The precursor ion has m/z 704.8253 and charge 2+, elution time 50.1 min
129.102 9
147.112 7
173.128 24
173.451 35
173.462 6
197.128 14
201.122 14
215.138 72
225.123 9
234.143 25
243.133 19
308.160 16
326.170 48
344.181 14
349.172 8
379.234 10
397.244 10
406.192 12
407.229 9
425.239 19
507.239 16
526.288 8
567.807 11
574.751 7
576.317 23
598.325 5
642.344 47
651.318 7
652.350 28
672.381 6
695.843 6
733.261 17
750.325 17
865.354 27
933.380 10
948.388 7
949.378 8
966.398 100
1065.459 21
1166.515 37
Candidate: EITVTDNETGN[Deamidated]SK - 0.99
Elemental formula: C56H93N15O27; Calculated mass: 1407.6365 Da; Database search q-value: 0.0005; Observed mass: 1407.636 Da
Peak labels:
129.102 9 y1-18
147.112 7 y1
173.128 24 internal-TV-28
173.451 35 n/a
173.462 6 n/a
197.128 14 n/a
201.122 14 internal-TV
215.138 72 a2
225.123 9 b2-18
234.143 25 y2
243.133 19 b2
308.160 16 n/a
326.170 48 b3-18
344.181 14 b3
349.172 8 y3
379.234 10 n/a
397.244 10 n/a
406.192 12 y4
407.229 9 n/a
425.239 19 b4-18
507.239 16 y5
526.288 8 b5-18
567.807 11 n/a
574.751 7 y11-18^2
576.317 23 n/a
598.325 5 n/a
642.344 47 n/a
651.318 7 n/a
652.350 28 n/a
672.381 6 n/a
695.843 6 n/a
733.261 17 n/a
750.325 17 y7
865.354 27 y8
933.380 10 n/a
948.388 7 y9-18
949.378 8 y9-17
966.398 100 y9
1065.459 21 y10
1166.515 37 y11

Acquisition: Sample details: material: cell lysate; treatment: vehicle (DMSO); time: 4 h. Proteins were digested with trypsin. MS/MS acquired on Orbitrap Fusion.